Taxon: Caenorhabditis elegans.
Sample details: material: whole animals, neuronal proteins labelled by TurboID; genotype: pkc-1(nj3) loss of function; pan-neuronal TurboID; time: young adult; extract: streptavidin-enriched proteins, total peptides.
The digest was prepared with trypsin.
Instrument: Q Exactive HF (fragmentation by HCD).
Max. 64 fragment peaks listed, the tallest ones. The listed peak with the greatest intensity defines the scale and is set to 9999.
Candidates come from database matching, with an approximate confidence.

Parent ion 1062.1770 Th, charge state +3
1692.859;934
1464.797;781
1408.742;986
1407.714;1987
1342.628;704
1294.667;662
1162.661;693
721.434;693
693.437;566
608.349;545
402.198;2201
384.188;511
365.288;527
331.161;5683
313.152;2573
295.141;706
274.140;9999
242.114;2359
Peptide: LPSGRPLPTLEMDGPMGTGEVSTTSGDVAGPSA - very likely, 90%
Chemical formula: C133H218N36O50S2
Monoisotopic mass: 3183.5064 Da
Precursor mass error: +0.9 ppm
Bonds covered: 6 of 32
Protein: Glycogen synthase kinase-3 (gsk-3, Q9U2Q9)
Taxon: Caenorhabditis elegans
Precursor neutral mass: 3183.509 Da
Order not fixed by the main ion series: L1-P6, P8-D27, P31-A33
Assigned peaks: 242.11 -> internal PSG | 274.14 -> y3 | 313.15 -> y4-H2O | 331.16 -> y4 | 384.19 -> y5-H2O | 402.20 -> y5 | 608.35 -> b6 | 693.44 -> a7 | 721.43 -> b7 | 1342.63 -> b27^2+